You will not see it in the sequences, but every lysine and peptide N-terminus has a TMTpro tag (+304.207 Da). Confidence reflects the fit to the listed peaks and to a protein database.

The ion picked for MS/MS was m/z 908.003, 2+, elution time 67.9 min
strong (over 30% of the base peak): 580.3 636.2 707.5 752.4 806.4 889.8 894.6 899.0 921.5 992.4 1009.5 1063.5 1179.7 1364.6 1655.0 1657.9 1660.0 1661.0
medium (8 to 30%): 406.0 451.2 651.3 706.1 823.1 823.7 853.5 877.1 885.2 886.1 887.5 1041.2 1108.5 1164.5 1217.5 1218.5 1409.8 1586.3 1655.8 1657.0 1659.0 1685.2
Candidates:
* TTEAVDAATAEK: firm, 99%
PTMs: only the fixed ones
Formula: C65[13C]14H133N15[15N]4O28
Backbone bonds with an ion: 10 of 11
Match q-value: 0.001
Order not shown by the fragments: T2-E3
Fragment annotation:
894.6  y6
921.5  b6
899.0  precursor-H2O²⁺
1009.5  y7
1063.5  b8
992.4  b7
806.4  b5
1179.7  y9
636.2  b3
752.4  y4
580.3  y2
1364.6  b11
707.5  b4
1409.8  y11
451.2  y1
1164.5  b9
651.3  y3
1108.5  y8
1217.5  b10-H2O
406.0  b1
1218.5  b10-H2O isotope

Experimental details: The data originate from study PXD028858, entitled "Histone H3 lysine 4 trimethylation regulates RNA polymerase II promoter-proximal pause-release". The sample comes from Mus musculus. Protease used: trypsin. Spectra were recorded on Orbitrap Fusion Lumos using CID fragmentation. Expect fragment mass errors of up to 0.5 m/z.